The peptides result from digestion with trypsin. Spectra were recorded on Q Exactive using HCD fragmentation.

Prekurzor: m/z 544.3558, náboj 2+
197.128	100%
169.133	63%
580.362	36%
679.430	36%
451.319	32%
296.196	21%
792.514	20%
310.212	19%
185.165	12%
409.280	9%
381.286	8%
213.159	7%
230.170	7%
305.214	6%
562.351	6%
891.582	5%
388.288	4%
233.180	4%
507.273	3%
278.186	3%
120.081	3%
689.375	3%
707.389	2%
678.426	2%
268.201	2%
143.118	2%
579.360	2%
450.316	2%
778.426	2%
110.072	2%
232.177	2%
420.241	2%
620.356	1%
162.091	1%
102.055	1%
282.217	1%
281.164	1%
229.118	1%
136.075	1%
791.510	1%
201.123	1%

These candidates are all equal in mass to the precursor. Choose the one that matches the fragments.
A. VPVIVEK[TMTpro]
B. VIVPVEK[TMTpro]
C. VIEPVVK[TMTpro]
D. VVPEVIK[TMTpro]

Which one? A, VPVIVEK[TMTpro]. Ion types: b and y; matched: 8 for A, 5 for B, 2 for C and 3 for D.

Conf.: 0.98
Marked peaks: 102.055 -> imm E, 169.133 -> a2, 185.165 -> internal-VI-CO, 197.128 -> b2, 201.123 -> internal-VE-CO, 213.159 -> internal-VI, 229.118 -> internal-VE, 268.201 -> a3, 278.186 -> b3-H2O, 296.196 -> b3, 305.214 -> intact tag, 310.212 -> internal-PVI, 381.286 -> a4, 409.280 -> b4, 451.319 -> y1, 562.351 -> y2-H2O, 580.362 -> y2, 679.430 -> y3, 792.514 -> y4, 891.582 -> y5